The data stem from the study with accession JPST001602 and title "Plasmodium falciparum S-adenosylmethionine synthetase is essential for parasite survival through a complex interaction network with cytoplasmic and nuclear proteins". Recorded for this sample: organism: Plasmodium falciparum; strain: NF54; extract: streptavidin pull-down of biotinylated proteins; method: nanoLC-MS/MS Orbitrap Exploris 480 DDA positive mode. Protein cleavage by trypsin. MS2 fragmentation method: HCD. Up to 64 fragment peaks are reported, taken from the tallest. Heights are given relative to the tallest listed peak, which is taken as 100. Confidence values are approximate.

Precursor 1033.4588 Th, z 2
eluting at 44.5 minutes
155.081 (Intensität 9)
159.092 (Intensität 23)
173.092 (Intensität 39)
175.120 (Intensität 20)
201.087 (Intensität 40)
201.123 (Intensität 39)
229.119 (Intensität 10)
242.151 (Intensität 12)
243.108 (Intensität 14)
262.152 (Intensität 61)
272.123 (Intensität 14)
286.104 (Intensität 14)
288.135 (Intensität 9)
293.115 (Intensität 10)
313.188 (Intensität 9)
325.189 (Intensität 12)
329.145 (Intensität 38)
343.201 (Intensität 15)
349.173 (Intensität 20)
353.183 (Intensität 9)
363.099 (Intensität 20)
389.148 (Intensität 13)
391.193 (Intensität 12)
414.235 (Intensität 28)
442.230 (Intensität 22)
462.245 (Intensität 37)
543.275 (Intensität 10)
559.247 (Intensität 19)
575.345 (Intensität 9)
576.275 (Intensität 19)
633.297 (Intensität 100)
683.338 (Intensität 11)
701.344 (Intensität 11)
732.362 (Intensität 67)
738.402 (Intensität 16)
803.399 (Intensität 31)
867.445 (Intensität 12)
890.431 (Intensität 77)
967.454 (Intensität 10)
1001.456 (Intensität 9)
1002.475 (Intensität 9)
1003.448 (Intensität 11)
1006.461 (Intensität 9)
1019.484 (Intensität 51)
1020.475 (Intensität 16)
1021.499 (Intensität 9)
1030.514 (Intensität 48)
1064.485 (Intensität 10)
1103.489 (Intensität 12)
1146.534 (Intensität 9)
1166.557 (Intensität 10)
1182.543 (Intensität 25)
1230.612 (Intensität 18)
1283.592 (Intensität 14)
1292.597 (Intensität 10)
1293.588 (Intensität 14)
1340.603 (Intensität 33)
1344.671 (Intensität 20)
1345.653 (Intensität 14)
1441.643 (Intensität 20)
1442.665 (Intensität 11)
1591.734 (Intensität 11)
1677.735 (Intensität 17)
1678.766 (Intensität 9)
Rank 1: DIC[+57.0215]SDMNSIYEYILSDK - 0.99
Chemical formula: C88H136N20O33S2
Bonds covered: 9 of 16
Residues whose order the peaks leave open: D1-I2, S4-M6, S8-I9, S15-K17
Explained peaks:
349.17  y3
575.35  y5
738.40  y6
867.45  y7
1030.51  y8
1230.61  y10
1344.67  y11
1677.74  y14
229.12  b2
389.15  b3
201.12  a2